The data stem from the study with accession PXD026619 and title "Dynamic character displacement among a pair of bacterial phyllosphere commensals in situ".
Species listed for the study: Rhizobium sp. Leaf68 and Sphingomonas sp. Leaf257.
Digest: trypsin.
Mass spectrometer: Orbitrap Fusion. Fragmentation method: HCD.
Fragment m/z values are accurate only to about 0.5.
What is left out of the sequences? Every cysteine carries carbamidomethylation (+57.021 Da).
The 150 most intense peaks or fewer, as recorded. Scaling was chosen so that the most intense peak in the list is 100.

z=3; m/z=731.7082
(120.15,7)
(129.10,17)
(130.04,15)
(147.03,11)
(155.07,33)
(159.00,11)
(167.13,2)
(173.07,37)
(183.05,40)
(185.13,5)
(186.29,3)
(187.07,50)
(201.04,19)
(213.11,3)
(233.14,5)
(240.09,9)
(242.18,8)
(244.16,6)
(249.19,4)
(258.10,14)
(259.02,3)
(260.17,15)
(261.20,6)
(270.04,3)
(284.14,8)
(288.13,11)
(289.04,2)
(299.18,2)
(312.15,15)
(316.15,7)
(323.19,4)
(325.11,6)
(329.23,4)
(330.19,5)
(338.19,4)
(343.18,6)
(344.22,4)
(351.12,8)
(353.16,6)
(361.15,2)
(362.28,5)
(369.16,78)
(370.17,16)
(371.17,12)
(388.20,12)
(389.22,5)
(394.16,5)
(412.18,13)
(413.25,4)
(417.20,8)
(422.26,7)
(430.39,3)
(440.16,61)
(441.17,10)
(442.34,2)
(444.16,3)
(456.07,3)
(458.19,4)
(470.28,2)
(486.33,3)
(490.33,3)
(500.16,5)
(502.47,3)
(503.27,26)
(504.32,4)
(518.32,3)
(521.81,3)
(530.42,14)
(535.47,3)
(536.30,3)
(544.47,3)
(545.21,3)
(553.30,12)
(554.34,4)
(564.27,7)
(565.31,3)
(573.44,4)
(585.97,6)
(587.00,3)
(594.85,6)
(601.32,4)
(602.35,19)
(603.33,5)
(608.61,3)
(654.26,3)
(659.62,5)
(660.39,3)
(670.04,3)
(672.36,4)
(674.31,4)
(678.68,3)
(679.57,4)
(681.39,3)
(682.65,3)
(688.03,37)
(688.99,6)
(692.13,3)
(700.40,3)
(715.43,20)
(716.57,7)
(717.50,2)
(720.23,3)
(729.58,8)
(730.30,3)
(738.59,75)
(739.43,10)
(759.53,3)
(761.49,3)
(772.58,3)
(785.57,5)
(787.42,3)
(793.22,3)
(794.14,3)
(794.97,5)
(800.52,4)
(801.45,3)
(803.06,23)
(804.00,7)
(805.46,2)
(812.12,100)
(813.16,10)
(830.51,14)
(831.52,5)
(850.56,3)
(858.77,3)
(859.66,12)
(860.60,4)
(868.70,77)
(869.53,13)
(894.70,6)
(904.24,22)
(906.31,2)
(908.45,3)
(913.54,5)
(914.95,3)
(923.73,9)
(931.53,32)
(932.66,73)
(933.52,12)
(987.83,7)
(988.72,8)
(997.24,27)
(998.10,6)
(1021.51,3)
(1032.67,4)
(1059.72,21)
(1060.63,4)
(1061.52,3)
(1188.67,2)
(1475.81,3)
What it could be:
- EAEGALFTWEKTDLVDQIK: almost certain
Modifications: none
Molecular formula: C99H153N23O33
Theoretical neutral mass: 2192.1001 Da
Error: +1.2 ppm
Explained intensity: 65%
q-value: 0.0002
Source protein: S-adenosylmethionine synthase (metK, A0ABU5LQD6)
Location: 377-395
Precursor neutral mass: 2192.103 Da
What each peak is: immonium F at 120.15; y1-H2O+ at 129.10; y1+ at 147.03; immonium W at 159.00; a2+ at 173.07; b2-H2O+ at 183.05; b2+ at 201.04; y2-H2O+ at 242.18; y2+ at 260.17; b3-H2O+ at 312.15; b3+ at 330.19; b4-H2O+ at 369.16; b4-H2O+ iso1 at 370.17; y3+ at 388.20; y3+ iso1 at 389.22; b5-H2O+ at 440.16; b5-H2O+ iso1 at 441.17; b5+ at 458.19; y4+ at 503.27; y4+ iso1 at 504.32; y9++ at 530.42; b6-H2O+ at 553.30; b6-H2O+ iso1 at 554.34; y10++ at 594.85; y5+ at 602.35; y5+ iso1 at 603.33; y11++ at 688.03; y6+ at 715.43; y6+ iso1 at 716.57; y12-H2O++ at 729.58; y12++ at 738.59; y13-H2O++ at 803.06; y13++ at 812.12; y7+ at 830.51; y7+ iso1 at 831.52; y14-H2O++ at 859.66; y14++ at 868.70; y15++ at 904.24; y8-H2O+ at 913.54; y16-H2O++ at 923.73; y8+ at 931.53; y16++ at 932.66; y17++ at 997.24; y18++ at 1032.67; y9+ at 1059.72; y9+ iso1 at 1060.63; y10+ at 1188.67; y12+ at 1475.81